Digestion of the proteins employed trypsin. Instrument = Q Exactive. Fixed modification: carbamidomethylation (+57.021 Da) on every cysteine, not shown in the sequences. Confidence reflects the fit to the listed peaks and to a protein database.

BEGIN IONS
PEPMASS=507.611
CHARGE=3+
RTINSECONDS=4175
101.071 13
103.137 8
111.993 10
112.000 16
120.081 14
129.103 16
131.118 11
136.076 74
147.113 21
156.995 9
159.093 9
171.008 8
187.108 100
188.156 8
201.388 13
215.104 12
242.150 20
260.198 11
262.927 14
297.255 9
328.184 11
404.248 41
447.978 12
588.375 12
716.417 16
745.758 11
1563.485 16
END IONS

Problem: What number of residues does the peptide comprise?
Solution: Residues: 13.

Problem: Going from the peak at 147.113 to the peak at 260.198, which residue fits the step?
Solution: The distance between the peaks is 113.085, which fits the residue mass of leucine or isoleucine (L/I), 113.084.

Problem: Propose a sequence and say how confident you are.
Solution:
#1 DVLQWYQAIGSIK (prob. 99%)

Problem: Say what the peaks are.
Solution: 147.113 (y1), 260.198 (y2), 404.248 (y4), 588.375 (y6), 716.417 (y7), 215.104 (b2), 328.184 (b3), 129.103 (y1-H2O), 187.108 (a2), 242.150 (int. LQ), 101.071 (immonium Q), 136.076 (immonium Y), 159.093 (immonium W)

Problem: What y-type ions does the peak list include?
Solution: y1, y2, y4, y6 and y7.

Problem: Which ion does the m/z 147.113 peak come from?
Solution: For m/z 147.113, the assignment is y1: the last residue (K), charge 1+.